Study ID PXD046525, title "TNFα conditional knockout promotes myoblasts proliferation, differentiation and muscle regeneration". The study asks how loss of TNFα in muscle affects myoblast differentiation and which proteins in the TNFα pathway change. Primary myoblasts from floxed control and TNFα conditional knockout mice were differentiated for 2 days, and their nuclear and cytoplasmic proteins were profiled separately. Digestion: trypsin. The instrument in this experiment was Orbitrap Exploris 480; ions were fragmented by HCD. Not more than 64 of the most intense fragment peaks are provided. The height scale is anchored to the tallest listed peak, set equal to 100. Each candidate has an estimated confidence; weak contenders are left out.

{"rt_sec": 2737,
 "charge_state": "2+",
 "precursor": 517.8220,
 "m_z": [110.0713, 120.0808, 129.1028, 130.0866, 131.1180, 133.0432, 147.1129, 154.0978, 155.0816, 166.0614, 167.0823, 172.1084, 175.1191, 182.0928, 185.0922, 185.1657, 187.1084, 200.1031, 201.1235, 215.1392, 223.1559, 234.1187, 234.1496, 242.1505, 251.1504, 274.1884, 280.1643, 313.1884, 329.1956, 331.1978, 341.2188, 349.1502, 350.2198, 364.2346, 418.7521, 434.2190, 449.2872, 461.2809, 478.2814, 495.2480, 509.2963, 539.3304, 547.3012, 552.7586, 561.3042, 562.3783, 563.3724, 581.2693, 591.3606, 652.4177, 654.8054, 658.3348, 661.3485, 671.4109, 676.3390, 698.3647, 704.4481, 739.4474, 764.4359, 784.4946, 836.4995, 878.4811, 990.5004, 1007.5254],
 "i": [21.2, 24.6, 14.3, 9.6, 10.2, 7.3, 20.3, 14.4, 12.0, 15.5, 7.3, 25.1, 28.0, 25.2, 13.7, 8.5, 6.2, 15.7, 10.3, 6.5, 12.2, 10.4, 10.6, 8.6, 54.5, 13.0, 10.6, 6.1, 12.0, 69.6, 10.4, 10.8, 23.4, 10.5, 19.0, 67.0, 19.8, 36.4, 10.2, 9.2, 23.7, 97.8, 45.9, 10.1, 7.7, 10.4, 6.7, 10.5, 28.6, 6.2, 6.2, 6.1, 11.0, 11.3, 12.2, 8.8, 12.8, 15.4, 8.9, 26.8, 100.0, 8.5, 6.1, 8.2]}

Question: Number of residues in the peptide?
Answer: 9 amino acid residues.

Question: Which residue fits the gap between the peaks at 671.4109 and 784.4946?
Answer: Peak-to-peak difference 113.0837; matches leucine or isoleucine (L/I), residue mass 113.0841.

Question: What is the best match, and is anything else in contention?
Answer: LHINLIPSK [0.99]

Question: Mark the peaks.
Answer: {"y3": 331.1978, "b2": 251.1504, "y8++": 461.2809, "b5": 591.3606, "y7": 784.4946, "imm H": 110.0713, "y1": 147.1129, "y1-H2O": 129.1028, "b6": 704.4481, "a2": 223.1559, "y6": 671.4109, "b3": 364.2346, "int(INL)": 341.2188, "b4": 478.2814, "y1-NH3": 130.0866, "y3-H2O": 313.1884}

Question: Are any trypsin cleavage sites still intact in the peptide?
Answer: Missed sites: 0.

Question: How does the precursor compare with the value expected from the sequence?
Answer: +1.0 ppm, based on a calculated m/z of 517.8215.

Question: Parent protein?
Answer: Heat shock protein HSP 90-alpha (Hsp90aa1, P07901), residues 76 to 84.

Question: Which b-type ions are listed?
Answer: b2, b3, b4, b5 and b6.